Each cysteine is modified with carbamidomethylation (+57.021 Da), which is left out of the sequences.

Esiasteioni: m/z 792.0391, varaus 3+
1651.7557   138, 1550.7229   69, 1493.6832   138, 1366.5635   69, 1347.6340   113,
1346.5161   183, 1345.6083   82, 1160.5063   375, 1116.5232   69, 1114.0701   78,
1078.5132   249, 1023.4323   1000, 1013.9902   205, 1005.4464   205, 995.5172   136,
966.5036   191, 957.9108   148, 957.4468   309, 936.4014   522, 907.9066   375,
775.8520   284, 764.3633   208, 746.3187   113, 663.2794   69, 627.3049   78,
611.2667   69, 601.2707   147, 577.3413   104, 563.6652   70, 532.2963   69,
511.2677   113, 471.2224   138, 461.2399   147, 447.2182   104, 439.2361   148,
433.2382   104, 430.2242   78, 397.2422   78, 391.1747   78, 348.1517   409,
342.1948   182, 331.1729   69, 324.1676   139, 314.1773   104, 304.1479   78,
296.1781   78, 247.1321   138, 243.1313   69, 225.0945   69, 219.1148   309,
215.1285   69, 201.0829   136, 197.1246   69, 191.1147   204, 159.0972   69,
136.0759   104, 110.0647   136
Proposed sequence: FAELVYTGFWHSPECEFVR
Est. probability: 90%
Theoretical neutral mass: 2373.0888 Da
Precursor mass error: +2.8 ppm
Intensity explained: 39%
Bond coverage: 8 of 18
Organism: Mus musculus
Measured neutral mass: 2373.095 Da
Ion assignments:
m/z 1160.5063: y9
m/z 1493.6832: y11
m/z 1550.7229: y12
m/z 775.8520: y12(2+)
m/z 1651.7557: y13
m/z 907.9066: y14(2+)
m/z 957.4468: y15(2+)
m/z 1013.9902: y16(2+)
m/z 1078.5132: y17(2+)
m/z 219.1148: b2
m/z 348.1517: b3
m/z 461.2399: b4
m/z 532.2963: y4-H2O
m/z 1005.4464: y8-H2O
m/z 191.1147: a2
m/z 136.0759: imm. Y

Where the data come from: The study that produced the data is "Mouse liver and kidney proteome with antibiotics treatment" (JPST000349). Biological source: Mus musculus. Liver and kidney membrane fractions (crude and plasma membrane), digested and analysed on a TripleTOF 5600 in information-dependent acquisition mode. Digestion was done with trypsin. Instrument of acquisition: TripleTOF 5600.